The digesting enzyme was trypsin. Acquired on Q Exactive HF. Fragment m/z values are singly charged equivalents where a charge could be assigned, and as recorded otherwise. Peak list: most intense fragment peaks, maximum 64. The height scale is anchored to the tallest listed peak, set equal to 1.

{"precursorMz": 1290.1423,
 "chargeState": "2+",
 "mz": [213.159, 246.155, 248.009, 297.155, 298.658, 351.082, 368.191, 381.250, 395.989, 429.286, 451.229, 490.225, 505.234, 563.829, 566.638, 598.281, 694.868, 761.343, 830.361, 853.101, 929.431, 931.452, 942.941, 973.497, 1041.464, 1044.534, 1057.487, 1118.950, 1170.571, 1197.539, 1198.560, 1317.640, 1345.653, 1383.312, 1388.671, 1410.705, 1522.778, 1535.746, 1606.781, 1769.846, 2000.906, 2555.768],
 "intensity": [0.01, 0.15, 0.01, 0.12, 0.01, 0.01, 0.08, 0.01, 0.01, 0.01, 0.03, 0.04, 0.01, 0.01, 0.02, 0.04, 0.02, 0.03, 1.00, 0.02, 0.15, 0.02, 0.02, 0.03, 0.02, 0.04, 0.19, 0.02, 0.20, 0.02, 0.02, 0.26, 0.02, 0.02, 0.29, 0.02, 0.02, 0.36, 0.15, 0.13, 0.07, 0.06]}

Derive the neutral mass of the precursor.
2578.270 Da [(m/z − 1.00728) × 2].

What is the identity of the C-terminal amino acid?
That is arginine (R).

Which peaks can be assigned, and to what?
830.361 is y7 | 1535.746 is y13 | 1388.671 is y12 | 1317.640 is y11 | 1170.571 is y10 | 1057.487 is y9 | 929.431 is y8 | 246.155 is y2 | 1606.781 is y14 | 1769.846 is y15 | 297.155 is int(PAQ) | 368.191 is int(PAQA) | 1044.534 is b10 | 598.281 is int(PAQATE) | 490.225 is y4 | 973.497 is b9 | 1522.778 is b14 | 381.250 is b4 | 213.159 is b2

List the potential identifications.
VLPAQATEYAFAFIQVPQDEDAR, probability 99%

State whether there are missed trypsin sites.
It has none.

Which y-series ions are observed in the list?
y2, y4, y7, y8, y9, y10, y11, y12, y13, y14 and y15.

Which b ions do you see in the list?
b2, b4, b9, b10 and b14.

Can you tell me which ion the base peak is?
The identity of the m/z 830.361 peak is y7: the last 7 residues (PQDEDAR), charge 1+.